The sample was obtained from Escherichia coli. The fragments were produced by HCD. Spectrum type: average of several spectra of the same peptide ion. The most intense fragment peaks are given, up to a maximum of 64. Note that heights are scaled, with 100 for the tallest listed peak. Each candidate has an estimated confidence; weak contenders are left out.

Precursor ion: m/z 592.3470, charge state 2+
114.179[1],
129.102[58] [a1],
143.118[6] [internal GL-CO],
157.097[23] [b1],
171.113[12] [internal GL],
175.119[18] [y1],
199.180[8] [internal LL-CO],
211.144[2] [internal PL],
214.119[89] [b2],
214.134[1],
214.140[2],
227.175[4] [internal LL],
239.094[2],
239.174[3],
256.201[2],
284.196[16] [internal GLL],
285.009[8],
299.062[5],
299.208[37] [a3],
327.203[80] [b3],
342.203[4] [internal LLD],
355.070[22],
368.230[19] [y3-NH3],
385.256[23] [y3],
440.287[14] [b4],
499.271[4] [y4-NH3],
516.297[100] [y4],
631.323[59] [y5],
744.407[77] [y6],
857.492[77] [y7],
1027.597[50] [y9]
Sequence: (+43.01)-IGLLLDMPLR
Probability correct: 0.99
Next best: none in contention
Calculated mass: 1182.6795 Da
Cleavages seen: 8 of 9
Source protein: DNA-directed RNA polymerase subunit beta' (rpoC, P0A8T7)
Position in protein: 124-133
Organism: Escherichia coli